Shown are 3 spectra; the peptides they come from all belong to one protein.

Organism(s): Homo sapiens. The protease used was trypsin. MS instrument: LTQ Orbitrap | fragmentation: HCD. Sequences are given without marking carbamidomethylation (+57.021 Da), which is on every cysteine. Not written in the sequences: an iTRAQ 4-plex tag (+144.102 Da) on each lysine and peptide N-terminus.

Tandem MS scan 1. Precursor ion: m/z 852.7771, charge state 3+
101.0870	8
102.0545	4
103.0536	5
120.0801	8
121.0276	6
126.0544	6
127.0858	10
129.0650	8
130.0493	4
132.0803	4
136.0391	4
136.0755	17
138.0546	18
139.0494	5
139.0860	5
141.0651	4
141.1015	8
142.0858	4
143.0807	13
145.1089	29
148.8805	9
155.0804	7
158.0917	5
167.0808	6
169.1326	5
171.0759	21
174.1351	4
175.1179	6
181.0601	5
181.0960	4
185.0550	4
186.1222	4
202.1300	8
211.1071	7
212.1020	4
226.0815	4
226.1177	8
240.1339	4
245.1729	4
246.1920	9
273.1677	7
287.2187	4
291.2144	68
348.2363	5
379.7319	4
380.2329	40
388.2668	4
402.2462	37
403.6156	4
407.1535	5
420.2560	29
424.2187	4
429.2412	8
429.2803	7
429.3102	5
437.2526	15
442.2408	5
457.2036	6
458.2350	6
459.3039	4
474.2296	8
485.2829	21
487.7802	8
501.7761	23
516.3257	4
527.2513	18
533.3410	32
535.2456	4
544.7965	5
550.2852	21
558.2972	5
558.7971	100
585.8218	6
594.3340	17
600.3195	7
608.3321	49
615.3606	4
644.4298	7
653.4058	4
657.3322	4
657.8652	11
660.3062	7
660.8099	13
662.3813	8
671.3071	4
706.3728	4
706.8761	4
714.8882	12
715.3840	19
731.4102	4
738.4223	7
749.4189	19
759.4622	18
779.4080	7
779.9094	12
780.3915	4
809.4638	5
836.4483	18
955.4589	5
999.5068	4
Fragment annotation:
291.21,y1
420.26,y2
533.34,y3
662.38,y4
749.42,y5
836.45,y6
999.51,y7
273.17,b1
644.43,b3
759.46,b4
380.23,b4^2
437.25,b5^2
501.78,b6^2
558.80,b7^2
608.33,b8^2
657.87,b9^2
714.89,b10^2
779.41,b11^2
402.25,y2-H2O
731.41,y5-H2O
550.29,b7-NH3^2
706.37,b10-NH3^2
245.17,a1
407.15,int NEY
457.20,int NENV
102.05,Imm-E
136.08,Imm-Y
145.11,intact tag
706.88,b10-NH3^2 M+1
715.38,b10^2 M+1
779.91,b11^2 M+1
Assignment: QVKDNENVVNEYSSELEK (0.99)

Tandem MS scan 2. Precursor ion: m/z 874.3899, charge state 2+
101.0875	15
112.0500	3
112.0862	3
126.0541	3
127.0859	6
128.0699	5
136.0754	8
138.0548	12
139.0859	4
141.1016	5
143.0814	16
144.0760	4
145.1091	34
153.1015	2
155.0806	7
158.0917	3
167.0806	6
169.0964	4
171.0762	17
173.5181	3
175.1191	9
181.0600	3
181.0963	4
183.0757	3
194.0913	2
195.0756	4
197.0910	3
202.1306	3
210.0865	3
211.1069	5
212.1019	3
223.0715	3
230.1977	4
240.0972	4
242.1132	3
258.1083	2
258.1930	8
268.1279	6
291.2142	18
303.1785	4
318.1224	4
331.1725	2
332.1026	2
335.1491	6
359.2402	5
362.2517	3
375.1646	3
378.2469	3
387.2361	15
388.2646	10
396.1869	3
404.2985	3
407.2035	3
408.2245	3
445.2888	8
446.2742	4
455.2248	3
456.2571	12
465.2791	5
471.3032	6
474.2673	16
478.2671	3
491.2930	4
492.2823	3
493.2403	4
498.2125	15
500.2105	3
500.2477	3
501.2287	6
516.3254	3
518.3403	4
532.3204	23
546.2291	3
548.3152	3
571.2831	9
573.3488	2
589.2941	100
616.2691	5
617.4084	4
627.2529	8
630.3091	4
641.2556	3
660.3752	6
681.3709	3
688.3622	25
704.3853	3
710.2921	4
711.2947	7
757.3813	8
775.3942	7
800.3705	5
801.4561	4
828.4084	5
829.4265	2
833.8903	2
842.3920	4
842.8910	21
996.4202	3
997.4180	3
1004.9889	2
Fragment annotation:
175.12,y1
335.15,y2
498.21,y3
627.25,y4
258.19,b1
387.24,b2
474.27,b3
589.29,b4
688.36,b5
775.39,b6
158.09,y1-NH3
318.12,y2-NH3
710.29,y5-CH4SO
996.42,y8-CH4SO
456.26,b3-H2O
571.28,b4-H2O
757.38,b6-H2O
230.20,a1
359.24,a2
446.27,a3
842.39,precursor-CH4SO^2
112.09,Imm-R-NH3
136.08,Imm-Y
145.11,intact tag
997.42,y8-CH4SO M+1
Assignment: LESDVSAQM[Oxidation]EYCR (0.99)

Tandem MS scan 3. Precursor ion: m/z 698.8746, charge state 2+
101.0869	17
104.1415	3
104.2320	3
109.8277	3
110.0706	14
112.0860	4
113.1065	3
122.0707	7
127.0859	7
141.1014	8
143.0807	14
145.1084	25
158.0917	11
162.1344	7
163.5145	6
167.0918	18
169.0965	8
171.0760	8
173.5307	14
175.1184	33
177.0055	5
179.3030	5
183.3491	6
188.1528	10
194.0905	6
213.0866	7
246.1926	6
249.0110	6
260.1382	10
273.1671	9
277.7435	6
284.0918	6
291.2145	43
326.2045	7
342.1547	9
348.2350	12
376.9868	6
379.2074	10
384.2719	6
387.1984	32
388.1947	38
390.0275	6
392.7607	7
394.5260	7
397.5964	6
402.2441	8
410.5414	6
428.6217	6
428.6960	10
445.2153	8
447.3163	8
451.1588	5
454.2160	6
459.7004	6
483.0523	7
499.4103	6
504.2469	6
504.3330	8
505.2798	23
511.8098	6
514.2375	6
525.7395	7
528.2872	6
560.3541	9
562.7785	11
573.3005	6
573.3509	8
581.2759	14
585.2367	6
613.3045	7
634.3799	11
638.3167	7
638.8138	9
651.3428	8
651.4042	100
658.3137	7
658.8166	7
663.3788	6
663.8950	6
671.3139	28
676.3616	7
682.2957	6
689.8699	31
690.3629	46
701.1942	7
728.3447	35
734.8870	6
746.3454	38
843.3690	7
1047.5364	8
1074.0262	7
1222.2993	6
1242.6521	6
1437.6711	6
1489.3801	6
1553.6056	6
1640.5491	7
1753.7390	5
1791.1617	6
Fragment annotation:
291.21,y1
447.32,y2
504.33,y3
651.40,y4
505.28,y8^2
273.17,b1
388.19,b2
445.22,b3
746.35,b6
634.38,y4-NH3
514.24,b4-H2O
613.30,b5-H2O
689.87,precursor-H2O^2
690.36,precursor-NH3^2
112.09,Imm-R-NH3
145.11,intact tag
Assignment: QDGSVDFGRK (0.99)

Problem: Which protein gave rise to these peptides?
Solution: Fibrinogen beta chain (FGB, P02675).

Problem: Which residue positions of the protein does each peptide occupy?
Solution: QVKDNENVVNEYSSELEK (161-178), LESDVSAQMEYCR (212-224), QDGSVDFGRK (286-295).

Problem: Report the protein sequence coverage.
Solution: covered=41; length=491 residues; coverage=8%